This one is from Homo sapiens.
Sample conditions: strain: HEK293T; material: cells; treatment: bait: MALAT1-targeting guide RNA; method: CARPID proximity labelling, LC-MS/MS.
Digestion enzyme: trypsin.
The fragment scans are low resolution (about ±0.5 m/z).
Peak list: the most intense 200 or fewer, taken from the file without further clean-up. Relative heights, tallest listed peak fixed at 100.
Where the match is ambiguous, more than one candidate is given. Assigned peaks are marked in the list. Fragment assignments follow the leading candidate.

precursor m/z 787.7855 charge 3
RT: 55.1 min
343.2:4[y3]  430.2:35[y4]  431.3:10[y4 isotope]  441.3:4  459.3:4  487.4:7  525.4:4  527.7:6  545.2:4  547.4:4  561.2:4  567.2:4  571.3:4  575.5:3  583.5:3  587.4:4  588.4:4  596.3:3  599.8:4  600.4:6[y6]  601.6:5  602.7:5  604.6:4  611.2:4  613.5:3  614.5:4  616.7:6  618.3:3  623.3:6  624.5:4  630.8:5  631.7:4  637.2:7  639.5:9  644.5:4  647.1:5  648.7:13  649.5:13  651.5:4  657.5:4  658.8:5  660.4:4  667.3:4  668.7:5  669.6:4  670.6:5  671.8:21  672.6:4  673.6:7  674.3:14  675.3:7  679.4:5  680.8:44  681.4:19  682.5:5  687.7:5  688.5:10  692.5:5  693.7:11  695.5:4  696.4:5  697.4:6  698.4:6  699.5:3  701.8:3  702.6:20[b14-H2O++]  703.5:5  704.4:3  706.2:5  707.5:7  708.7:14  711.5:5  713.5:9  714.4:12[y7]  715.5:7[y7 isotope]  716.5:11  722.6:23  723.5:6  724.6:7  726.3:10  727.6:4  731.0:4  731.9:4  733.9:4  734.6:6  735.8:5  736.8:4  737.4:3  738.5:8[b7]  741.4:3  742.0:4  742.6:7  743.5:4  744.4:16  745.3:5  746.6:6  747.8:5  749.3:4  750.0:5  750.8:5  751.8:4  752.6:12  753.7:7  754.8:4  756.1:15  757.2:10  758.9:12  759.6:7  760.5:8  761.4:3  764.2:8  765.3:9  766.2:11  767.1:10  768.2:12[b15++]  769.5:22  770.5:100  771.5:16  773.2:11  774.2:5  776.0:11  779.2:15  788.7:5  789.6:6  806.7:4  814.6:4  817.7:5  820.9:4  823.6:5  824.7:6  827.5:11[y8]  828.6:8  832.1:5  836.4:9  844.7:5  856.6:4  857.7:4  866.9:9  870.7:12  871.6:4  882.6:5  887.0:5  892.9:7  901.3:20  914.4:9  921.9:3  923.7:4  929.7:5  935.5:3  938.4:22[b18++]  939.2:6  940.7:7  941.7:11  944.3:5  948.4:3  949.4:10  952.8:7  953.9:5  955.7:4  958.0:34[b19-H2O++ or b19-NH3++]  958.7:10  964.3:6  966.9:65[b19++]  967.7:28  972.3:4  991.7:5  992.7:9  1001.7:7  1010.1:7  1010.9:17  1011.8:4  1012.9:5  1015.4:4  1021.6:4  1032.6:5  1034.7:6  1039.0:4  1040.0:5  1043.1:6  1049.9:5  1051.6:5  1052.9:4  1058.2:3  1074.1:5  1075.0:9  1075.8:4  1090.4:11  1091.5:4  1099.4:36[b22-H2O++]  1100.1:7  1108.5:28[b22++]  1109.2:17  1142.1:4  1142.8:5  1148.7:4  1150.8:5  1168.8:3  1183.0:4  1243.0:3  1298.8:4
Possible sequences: {"HQ[Deamidated]LASISSPVVTSLLINLGSPVK": "uncertain, 55%", "HQLASISSPVVTSLLIN[Deamidated]LGSPVK": "outside chance, 15%"}
Same sequence; the site is what is uncertain.
Measured neutral mass: 2360.335 Da